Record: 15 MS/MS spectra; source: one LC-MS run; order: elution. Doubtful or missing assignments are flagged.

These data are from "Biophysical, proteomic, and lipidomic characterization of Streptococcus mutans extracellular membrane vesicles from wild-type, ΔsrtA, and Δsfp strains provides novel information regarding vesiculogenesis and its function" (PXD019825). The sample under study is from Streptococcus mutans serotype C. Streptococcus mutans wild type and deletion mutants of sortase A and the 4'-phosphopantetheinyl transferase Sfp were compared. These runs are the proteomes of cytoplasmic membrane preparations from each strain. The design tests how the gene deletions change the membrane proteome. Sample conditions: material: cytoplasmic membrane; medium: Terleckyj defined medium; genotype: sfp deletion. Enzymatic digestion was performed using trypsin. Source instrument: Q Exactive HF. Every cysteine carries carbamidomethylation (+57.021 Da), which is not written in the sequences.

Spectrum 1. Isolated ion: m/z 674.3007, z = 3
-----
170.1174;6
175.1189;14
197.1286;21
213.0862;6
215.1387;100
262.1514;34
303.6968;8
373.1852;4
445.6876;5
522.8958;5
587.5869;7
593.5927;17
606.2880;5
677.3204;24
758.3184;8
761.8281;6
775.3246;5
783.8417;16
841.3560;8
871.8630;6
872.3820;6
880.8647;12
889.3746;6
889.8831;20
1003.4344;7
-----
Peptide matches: no reliable match

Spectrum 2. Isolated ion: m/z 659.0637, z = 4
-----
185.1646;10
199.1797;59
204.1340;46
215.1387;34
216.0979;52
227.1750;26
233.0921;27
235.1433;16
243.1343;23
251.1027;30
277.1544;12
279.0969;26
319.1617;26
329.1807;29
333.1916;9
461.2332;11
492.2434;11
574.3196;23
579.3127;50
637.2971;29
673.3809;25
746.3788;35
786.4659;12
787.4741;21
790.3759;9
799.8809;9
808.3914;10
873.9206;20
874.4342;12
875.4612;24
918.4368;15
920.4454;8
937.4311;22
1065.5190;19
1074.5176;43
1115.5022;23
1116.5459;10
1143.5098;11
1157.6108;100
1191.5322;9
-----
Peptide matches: no peptide assigned

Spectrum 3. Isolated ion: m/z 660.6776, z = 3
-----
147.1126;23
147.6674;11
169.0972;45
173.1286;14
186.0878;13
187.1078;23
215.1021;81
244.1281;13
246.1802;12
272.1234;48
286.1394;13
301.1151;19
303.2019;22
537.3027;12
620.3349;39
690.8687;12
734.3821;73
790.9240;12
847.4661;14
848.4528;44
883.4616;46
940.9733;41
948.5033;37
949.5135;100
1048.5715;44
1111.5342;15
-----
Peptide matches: none found

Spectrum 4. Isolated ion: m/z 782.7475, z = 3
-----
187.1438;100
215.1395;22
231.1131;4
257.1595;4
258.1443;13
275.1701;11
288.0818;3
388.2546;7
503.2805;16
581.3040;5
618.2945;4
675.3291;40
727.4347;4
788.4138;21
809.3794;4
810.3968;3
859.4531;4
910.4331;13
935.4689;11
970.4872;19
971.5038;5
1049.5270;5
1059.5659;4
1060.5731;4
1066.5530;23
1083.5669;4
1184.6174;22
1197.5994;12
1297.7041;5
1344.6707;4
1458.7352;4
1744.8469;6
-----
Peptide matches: none found

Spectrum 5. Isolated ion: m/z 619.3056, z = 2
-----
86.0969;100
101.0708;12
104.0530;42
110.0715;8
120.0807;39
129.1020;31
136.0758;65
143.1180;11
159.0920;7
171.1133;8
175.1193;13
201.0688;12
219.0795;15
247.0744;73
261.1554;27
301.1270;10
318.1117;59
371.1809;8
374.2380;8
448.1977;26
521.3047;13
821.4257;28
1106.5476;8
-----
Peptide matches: none found

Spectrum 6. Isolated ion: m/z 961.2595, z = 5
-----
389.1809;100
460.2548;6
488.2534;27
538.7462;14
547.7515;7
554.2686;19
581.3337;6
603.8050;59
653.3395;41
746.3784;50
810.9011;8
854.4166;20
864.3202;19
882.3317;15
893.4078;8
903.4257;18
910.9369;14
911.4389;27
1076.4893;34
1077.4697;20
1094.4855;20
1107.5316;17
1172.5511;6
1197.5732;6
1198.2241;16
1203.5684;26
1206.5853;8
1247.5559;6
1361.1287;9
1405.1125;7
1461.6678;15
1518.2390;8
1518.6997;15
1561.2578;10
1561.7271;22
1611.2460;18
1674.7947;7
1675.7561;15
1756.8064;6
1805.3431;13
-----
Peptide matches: no reliable match

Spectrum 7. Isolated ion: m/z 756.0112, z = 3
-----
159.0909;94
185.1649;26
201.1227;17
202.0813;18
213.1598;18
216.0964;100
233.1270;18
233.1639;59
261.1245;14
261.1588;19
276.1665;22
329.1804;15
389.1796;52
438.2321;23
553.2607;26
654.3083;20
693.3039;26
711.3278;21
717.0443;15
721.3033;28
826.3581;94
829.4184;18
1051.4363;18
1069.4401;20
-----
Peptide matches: unassigned

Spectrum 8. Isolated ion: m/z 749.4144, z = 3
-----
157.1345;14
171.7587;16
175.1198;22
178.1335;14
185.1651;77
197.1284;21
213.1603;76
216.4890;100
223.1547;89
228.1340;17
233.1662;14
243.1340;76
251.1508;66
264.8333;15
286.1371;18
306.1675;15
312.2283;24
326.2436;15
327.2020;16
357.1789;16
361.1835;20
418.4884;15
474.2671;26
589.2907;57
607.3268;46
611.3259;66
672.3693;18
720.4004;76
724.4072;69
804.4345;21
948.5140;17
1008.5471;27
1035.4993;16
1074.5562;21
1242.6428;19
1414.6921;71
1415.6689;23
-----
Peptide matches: none found

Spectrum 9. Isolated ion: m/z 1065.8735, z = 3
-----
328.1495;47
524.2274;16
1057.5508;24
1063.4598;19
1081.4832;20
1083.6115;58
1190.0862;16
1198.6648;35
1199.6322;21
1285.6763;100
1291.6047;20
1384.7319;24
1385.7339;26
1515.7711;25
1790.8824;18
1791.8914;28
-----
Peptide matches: no peptide assigned

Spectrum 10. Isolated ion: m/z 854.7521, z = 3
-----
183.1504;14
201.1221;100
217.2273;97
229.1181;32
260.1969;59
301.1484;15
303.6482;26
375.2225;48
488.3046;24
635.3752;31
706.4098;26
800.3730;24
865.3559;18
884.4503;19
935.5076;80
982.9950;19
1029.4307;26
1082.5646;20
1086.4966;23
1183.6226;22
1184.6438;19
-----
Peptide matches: no peptide assigned

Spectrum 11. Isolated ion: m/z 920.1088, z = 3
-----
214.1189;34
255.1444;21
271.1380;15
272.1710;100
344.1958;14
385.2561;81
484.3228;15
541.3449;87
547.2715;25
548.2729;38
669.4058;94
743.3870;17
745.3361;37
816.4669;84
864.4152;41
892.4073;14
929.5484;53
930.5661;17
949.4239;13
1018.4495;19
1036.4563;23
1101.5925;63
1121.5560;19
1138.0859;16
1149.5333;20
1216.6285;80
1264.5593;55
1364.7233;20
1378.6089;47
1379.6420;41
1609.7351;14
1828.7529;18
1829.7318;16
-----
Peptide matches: no peptide assigned
Several fragments fit a peptide of similar m/z: IREWCFGSLDGGYDGDLFQGVLPR/3 at m/z 919.77, with y2 = 272.1710 | y3 = 385.2561 | y4 = 484.3228 | y5 = 541.3449 | y6 = 669.4058 | y7 = 816.4669 | b6 = 892.4073 | y11 = 1216.6285 | b16 = 1828.7529

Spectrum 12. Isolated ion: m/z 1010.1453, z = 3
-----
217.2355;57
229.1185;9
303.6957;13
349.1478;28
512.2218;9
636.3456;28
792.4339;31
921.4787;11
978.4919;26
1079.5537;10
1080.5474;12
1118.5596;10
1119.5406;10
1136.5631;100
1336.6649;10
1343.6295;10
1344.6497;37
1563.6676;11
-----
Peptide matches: no confident match

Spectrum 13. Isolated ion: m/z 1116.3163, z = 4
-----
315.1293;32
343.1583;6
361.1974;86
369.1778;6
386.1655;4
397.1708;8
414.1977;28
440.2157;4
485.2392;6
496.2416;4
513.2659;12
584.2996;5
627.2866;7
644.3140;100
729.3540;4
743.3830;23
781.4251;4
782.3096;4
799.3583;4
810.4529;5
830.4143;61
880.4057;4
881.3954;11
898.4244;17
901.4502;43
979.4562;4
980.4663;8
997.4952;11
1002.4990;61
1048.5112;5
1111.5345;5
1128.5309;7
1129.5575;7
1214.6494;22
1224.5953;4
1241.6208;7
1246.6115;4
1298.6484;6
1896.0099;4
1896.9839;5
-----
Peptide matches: unidentified

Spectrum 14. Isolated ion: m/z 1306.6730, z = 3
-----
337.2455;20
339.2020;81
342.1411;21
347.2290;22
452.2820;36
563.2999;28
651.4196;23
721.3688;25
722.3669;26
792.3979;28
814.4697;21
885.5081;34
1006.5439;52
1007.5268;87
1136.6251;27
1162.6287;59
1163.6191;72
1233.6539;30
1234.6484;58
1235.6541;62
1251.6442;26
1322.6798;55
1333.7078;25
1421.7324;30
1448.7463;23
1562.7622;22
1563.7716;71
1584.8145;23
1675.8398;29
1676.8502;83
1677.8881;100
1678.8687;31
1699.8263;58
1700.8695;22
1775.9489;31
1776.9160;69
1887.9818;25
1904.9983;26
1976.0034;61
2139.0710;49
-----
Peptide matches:
1) KAPQILYAGNSISSNYLADLVDYVADKDFSVNVISK	highly likely, 90%
Annotation: y3 = 347.2290 | y10 = 1136.6251 | y11 = 1251.6442 | y12 = 1322.6798 | y13 = 1421.7324 | y14 = 1584.8145 | y15 = 1699.8263 | b6 = 651.4196 | b7 = 814.4697 | b8 = 885.5081 | y11-H2O = 1233.6539 | y11-NH3 = 1234.6484 | b11-H2O^2+ = 563.2999 | internal-PQIL = 452.2820 | y11-NH3 13C = 1235.6541

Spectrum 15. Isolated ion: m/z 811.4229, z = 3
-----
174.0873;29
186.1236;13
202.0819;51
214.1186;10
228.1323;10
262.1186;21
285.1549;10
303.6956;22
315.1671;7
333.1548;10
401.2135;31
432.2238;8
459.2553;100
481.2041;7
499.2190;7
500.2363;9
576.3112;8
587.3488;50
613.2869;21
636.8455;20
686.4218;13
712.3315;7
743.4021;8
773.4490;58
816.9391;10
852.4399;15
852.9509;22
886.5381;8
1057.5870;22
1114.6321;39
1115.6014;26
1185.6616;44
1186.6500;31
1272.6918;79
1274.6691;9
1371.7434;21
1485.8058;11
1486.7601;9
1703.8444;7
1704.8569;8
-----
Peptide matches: unknown